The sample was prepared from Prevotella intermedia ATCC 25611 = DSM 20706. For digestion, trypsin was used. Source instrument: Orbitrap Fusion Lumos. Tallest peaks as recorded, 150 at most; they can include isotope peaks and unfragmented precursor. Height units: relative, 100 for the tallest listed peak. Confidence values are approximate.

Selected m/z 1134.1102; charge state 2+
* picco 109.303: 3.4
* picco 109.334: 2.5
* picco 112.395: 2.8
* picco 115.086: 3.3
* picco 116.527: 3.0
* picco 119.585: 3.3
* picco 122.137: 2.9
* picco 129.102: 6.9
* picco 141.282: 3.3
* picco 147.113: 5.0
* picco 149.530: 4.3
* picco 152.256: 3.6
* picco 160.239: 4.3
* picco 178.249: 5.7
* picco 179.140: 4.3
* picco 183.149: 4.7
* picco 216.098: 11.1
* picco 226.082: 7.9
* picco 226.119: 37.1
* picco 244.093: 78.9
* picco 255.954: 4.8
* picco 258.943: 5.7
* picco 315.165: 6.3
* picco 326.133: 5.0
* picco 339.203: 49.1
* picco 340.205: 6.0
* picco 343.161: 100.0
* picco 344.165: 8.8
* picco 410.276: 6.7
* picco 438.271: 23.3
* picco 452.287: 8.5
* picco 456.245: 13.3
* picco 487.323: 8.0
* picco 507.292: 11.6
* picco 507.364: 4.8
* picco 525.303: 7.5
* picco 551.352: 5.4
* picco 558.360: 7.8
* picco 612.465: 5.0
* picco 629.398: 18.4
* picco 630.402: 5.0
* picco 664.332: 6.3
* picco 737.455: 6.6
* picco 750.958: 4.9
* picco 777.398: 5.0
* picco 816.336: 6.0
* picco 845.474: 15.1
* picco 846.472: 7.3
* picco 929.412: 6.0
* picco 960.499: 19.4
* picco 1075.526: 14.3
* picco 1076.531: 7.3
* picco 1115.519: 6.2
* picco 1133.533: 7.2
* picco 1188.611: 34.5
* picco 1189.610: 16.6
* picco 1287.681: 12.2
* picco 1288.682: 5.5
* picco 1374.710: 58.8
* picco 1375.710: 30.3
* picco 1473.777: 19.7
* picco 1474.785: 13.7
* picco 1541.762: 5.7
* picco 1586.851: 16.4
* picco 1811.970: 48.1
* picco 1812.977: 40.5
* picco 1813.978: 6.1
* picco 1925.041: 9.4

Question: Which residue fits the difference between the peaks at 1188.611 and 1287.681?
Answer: gap=99.070; residue=valine (V); residue mass=99.068

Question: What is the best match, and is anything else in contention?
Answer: NEVLPQLVSVLDDTDAANLIK 99%

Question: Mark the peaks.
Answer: 343.161 is b3 | 244.093 is b2 | 1374.710 is y13 | 339.203 is internal LPQ | 1811.970 is y17 | 1812.977 is y17+i | 226.119 is internal PQ | 1188.611 is y11 | 1375.710 is y13+i | 438.271 is internal VLPQ | 1473.777 is y14 | 960.499 is y9 | 629.398 is y6 | 1189.610 is y11+i | 1586.851 is y15 | 845.474 is y8 | 1075.526 is y10 | 1474.785 is y14+i | 456.245 is b4 | 1287.681 is y12 | 216.098 is a2 | 344.165 is b3+i | 452.287 is internal LPQL | 487.323 is y4 | 226.082 is b2-18 | 558.360 is y5 | 525.303 is internal PQLVS | 846.472 is y8+i | 1076.531 is y10+i | 129.102 is y1-18 | 315.165 is a3 | 664.332 is b6-17 | 1813.978 is y17+2i | 340.205 is internal LPQ+i | 1288.682 is y12+i | 147.113 is y1 | 630.402 is y6+i | 326.133 is b3-17

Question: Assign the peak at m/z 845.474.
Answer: The peak at m/z 845.474 is y8: the last 8 residues (TDAANLIK), charge 1+.

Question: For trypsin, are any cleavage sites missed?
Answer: No.

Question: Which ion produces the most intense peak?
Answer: The peak at m/z 343.161 is b3: the first 3 residues (NEV), charge 1+.